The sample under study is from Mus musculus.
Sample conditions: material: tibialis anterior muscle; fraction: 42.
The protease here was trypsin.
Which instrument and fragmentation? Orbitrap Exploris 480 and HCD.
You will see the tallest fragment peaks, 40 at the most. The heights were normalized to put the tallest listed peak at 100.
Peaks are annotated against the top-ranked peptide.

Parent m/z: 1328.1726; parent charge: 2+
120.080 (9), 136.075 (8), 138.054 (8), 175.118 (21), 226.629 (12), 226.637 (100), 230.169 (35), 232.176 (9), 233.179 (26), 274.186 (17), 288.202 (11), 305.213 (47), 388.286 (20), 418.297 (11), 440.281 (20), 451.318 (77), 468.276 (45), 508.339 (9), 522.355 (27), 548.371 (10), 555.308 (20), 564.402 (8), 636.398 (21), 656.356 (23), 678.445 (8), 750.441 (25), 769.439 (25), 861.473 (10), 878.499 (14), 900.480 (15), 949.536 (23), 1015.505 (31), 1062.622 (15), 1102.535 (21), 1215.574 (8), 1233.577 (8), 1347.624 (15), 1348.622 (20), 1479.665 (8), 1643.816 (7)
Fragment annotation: 136.08 = Imm-Y | 305.21 = tag ion | 440.28 = a1 | 451.32 = y1 | 468.28 = b1 | 522.36 = y2 | 555.31 = b2 | 636.40 = y3 | 656.36 = b3 | 750.44 = y4 | 769.44 = b4 | 861.47 = y5-NH3 | 878.50 = y5 | 900.48 = b5 | 949.54 = y6 | 1015.51 = b6 | 1062.62 = y7 | 1102.54 = b7 | 1215.57 = b8-H2O | 1233.58 = b8 | 1347.62 = b9 | 1348.62 = b9 isotope
Sequence: [TMTpro]-YSTLMDSMNM[Oxidation]VLAQNNAK[TMTpro]
Estimated probability: 99%
Chemical formula: C100[13C]14H189N25[15N]4O36S3; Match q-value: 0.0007; Protein match: Nebulin (Neb, A0A571BF58); Protein positions: 1964-1981; Species: Mus musculus